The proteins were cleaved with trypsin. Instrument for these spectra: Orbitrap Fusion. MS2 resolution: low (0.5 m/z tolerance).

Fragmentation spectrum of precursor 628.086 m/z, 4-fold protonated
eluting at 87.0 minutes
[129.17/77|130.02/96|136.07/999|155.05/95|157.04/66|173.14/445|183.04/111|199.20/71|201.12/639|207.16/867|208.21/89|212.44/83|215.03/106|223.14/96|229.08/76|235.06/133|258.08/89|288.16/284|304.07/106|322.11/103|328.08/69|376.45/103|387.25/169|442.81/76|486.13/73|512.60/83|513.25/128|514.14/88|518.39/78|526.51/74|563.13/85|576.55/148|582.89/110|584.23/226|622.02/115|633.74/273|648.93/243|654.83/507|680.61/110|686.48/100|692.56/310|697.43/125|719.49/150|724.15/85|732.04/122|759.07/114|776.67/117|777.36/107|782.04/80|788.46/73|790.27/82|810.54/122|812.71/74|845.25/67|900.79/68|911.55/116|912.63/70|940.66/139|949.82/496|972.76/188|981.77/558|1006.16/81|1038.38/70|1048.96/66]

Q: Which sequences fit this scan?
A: AYSILPDDGRM(ox)LLHTILAHTQK [99%]

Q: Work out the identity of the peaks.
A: 129.17 (y1-H2O), 136.07 (Imm-Y), 207.16 (a2), 235.06 (b2), 304.07 (b3-H2O), 322.11 (b3), 513.25 (y4), 584.23 (y5), 654.83 (y17+++), 692.56 (y18+++), 697.43 (y6), 788.46 (b21+++), 810.54 (y7), 911.55 (y8), 912.63 (y8 13C), 981.77 (y17++), 1038.38 (y18++)

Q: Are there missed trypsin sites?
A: 1, C-terminal to R10.

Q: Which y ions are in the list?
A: y4, y5, y6, y7, y8, y17 and y18.

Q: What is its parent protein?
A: Methoxy mycolic acid synthase 1 (MSMEG_0913, A0QQX8), residues 157 to 178.

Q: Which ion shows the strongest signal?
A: m/z 136.07, ion Imm-Y, the immonium ion of tyrosine.